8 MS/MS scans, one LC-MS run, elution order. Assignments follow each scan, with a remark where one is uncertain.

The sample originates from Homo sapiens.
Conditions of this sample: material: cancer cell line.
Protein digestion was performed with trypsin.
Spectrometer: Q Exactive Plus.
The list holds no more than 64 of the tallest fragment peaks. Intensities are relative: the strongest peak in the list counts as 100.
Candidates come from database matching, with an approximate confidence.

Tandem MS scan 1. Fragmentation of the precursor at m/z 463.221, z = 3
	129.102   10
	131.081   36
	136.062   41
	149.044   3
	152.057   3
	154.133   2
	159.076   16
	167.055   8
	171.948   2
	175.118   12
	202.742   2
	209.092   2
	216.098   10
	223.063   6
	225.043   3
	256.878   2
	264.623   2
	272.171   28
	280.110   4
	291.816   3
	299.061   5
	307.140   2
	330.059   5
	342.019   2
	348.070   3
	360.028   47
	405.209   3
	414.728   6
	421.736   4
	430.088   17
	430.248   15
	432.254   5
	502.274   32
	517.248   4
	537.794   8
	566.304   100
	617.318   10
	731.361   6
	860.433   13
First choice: SAGAGSPARPPS(+79.97)PR - 0.85; else none of these - 0.15
Explained intensity: 53%
Bond coverage: 4 of 13
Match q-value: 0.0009
Protein match: U7 snRNA-associated Sm-like protein LSm11 (LSM11, P83369)
Taxon: Homo sapiens
Matched peaks: 175.118 y1, 272.171 y2, 159.076 b2, 216.098 b3, 430.248 y8-H3PO4++, 502.274 y10-H3PO4++, 537.794 y11-H3PO4++, 566.304 y12-H3PO4++, 131.081 a2

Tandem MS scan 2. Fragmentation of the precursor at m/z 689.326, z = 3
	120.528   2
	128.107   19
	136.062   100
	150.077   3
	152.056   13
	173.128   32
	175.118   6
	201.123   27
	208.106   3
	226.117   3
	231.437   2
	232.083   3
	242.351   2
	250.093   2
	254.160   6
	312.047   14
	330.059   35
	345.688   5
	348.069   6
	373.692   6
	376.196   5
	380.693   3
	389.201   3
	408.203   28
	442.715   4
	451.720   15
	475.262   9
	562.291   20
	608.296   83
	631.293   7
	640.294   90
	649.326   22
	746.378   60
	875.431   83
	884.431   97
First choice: VTPRPQQTSASS(+79.97)PSSVNSR - 0.90; else VTPRPQQTSAS(+79.97)SPSSVNSR - 0.05
Explained intensity: 40%
Bond coverage: 7 of 18
Protein match: Microtubule-associated tumor suppressor 1 (MTUS1, Q9ULD2)
Taxon: Homo sapiens
Matched peaks for the leading candidate: 175.118 y1, 376.196 y3, 475.262 y4, 562.291 y5, 649.326 y6, 746.378 y7, 373.692 y7++, 201.123 b2, 408.203 y8-H3PO4++, 451.720 y9-H3PO4++, 884.431 y17-H3PO4++, 173.128 a2

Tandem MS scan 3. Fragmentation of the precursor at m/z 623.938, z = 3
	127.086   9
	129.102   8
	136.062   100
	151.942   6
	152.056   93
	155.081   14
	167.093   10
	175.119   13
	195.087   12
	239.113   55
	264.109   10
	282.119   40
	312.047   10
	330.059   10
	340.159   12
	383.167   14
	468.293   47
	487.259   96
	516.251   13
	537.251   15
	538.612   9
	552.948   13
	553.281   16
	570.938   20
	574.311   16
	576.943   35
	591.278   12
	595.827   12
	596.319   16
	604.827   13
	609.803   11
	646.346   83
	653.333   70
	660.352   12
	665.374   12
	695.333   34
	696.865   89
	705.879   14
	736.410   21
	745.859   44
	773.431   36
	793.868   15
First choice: no confident match

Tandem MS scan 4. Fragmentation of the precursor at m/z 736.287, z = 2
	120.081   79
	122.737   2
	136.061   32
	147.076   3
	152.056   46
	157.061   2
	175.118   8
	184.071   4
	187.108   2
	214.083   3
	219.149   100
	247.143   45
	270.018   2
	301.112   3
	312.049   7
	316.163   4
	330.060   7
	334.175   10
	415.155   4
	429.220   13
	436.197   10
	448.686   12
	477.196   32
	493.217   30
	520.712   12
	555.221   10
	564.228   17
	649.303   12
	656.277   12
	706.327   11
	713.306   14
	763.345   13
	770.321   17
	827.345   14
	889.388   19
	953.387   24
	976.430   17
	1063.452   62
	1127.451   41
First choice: FVSSGS(+79.97)GGGYGGGM(+15.99)R - 0.99
Explained intensity: 70%
Bond coverage: 9 of 14
Protein match: Keratin, type I cytoskeletal 15 (KRT15, P19012)
Taxon: Homo sapiens
Matched peaks: 175.118 y1, 436.197 y4, 493.217 y5, 656.277 y6, 713.306 y7, 770.321 y8, 827.345 y9, 247.143 b2, 334.175 b3, 429.220 y5-CH4SO, 649.303 y7-CH4SO, 706.327 y8-CH4SO, 763.345 y9-CH4SO, 448.686 y10-H3PO4++, 953.387 y11-H3PO4, 477.196 y11-H3PO4++, 520.712 y12-H3PO4++, 1127.451 y13-H3PO4, 564.228 y13-H3PO4++, 316.163 b3-H2O, 219.149 a2, 187.108 internal-VS, 120.081 imm(F)

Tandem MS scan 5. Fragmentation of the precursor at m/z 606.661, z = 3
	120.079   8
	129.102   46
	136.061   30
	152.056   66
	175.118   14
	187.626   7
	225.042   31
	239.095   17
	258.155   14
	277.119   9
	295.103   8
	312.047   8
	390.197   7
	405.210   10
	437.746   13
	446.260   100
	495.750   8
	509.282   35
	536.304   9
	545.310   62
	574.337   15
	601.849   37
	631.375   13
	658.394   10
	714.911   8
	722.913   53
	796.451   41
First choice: KFELLPTPPLS(+79.97)PSRR - 0.95
Explained intensity: 55%
Bond coverage: 4 of 14
Protein match: Myc proto-oncogene protein (MYC, P01106)
Taxon: Homo sapiens
Matched peaks: 175.118 y1, 258.155 y4++, 405.210 b3, 631.375 b5, 446.260 y8-H3PO4++, 545.310 y10-H3PO4++, 601.849 y11-H3PO4++, 658.394 y12-H3PO4++, 722.913 y13-H3PO4++, 796.451 y14-H3PO4++, 277.119 internal-FE, 120.079 imm(F)

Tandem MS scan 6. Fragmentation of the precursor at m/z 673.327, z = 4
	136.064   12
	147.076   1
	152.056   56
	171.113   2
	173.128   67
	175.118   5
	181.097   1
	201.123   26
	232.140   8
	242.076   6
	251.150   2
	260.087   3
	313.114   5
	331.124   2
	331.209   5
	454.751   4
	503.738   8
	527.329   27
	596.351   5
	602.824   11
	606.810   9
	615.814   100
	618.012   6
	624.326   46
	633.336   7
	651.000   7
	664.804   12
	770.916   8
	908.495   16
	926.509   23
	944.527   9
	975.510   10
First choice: unknown

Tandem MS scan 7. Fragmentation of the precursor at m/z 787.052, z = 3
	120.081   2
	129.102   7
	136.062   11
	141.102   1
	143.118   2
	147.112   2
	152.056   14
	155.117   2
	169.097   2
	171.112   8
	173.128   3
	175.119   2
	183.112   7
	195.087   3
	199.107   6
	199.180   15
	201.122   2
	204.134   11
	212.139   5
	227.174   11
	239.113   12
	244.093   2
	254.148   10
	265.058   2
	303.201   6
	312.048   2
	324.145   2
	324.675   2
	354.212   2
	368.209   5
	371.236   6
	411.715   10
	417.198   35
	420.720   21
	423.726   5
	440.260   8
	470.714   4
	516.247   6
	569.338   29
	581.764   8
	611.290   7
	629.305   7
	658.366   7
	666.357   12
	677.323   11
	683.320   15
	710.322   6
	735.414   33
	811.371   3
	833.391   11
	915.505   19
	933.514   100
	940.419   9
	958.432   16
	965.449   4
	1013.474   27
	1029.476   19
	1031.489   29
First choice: LLEENETEAVTVPTPS(+79.97)PTPVR - 0.90
Explained intensity: 62%
Bond coverage: 8 of 20
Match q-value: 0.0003
Protein match: BAR/IMD domain-containing adapter protein 2-like 1 (BAIAP2L1, Q9UHR4)
Taxon: Homo sapiens
Matched peaks: 175.119 y1, 371.236 y3, 569.338 y5, 833.391 y7, 417.198 y7++, 1031.489 y9, 516.247 y9++, 227.174 b2, 958.432 b8, 1029.476 b9, 354.212 y3-NH3, 735.414 y7-H3PO4, 368.209 y7-H3PO4++, 933.514 y9-H3PO4, 1013.474 y9-H2O, 940.419 b8-H2O, 199.180 a2, 143.118 internal-AV-CO, 171.112 internal-AV, 173.128 internal-VT-CO, 183.112 internal-VT-H2O, 199.107 internal-PT, 201.122 internal-VT, 244.093 internal-EN, 265.058 internal-PS(+79.97)

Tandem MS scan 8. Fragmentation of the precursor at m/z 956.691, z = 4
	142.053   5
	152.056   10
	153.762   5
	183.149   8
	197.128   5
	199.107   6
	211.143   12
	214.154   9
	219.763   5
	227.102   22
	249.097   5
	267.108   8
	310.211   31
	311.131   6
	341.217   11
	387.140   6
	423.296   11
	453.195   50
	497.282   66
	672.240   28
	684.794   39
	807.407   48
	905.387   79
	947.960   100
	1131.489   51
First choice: EHASSC(+57.02)PPSITNSMVDIPIVLINGC(+57.02)PEPGSS(+79.97)PPQR - 0.50; else EHASSC(+57.02)PPSITNSMVDIPIVLINGC(+57.02)PEPGS(+79.97)SPPQR - 0.10; else none of these - 0.40
Matched peaks for the leading candidate: 497.282 y4, 905.387 y8, 453.195 y8++, 1131.489 y10, 267.108 b2, 672.240 b6, 684.794 b13++, 807.407 y8-H3PO4, 249.097 b2-H2O, 183.149 internal-IP-CO, 199.107 internal-PE-CO, 211.143 internal-IP, 227.102 internal-PE, 310.211 internal-PIV, 341.217 internal-LIN, 423.296 internal-IPIV